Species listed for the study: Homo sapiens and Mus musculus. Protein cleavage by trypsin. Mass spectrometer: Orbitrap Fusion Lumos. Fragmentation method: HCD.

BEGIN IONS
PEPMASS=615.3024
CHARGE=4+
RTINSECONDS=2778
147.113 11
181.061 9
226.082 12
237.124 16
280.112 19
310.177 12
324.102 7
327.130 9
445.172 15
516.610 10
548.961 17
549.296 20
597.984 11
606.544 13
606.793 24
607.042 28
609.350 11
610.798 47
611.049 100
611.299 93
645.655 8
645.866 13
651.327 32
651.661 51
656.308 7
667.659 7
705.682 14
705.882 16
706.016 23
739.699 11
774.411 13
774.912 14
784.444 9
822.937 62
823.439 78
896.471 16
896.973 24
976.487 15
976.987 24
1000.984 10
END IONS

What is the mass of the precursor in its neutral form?
2457.180 Da, from (m/z − 1.00728) × 4.

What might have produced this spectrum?
QNTYC(+57.02)FPHSLRWIVSQMYK
Certainty: near certain, 99%

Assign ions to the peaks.
prec-NH3++++ (611.049) | prec-NH3++++ 13C (611.299) | y13++ 13C (823.439) | y13++ (822.937) | y15+++ 13C (651.661) | prec-H2O++++ (610.798) | y15+++ (651.327) | y15++ 13C (976.987) | y14++ 13C (896.973) | y16+++ 13C (706.016) | y13+++ 13C (549.296) | y13+++ (548.961) | y11++ (705.882) | y14++ (896.471) | y15++ (976.487) | y16+++ (705.682) | y12++ 13C (774.912) | y12++ (774.411) | b2-NH3+ (226.082) | y2+ (310.177) | y14+++ (597.984) | y1+ (147.113) | b16-NH3++ (1000.984) | y12+++ (516.610) | b3-NH3+ (327.130) | int. YC(+57.02) (324.102) | y5+ (656.308)